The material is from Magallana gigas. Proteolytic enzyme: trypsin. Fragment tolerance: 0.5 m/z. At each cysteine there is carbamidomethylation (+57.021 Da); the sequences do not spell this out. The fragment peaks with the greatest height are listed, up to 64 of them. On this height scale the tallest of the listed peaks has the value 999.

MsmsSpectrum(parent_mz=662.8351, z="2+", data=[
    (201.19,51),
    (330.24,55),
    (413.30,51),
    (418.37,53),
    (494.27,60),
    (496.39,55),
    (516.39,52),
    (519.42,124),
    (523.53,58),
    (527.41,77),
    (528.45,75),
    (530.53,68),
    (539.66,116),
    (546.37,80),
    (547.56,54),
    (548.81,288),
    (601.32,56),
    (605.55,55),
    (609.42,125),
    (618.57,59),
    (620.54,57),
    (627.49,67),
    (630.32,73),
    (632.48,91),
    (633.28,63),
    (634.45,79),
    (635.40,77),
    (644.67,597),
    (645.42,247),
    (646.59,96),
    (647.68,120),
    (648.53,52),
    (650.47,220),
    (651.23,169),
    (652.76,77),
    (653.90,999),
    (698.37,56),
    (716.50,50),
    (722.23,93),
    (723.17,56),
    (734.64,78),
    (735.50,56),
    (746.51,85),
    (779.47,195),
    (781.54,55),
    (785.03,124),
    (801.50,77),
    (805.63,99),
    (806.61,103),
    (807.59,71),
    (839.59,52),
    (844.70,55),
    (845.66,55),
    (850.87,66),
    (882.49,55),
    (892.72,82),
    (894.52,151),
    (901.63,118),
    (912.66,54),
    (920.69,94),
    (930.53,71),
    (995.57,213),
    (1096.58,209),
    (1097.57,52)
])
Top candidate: DLTTDGLDSIFK
Conf.: confident, 99%
Modified residues: none
Formula: C58H93N13O22
Intensity explained: 37%
Cleavages seen: 7 of 11
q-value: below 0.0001
Measured neutral mass: 1323.656 Da
Fragment matches:
y4: 494.27
y5 +D: 609.42
y7 +GL: 779.47
y8 +D: 894.52
y9 +T: 995.57
y10 +T: 1096.58
y10++: 548.81
y11++ +L: 605.55
b3 +DLT: 330.24
b5 +TD: 546.37
b7 +GL: 716.50
b4-H2O: 413.30
b7-H2O: 698.37
a2: 201.19
parent-H2O++: 653.90
y10 13C: 1097.57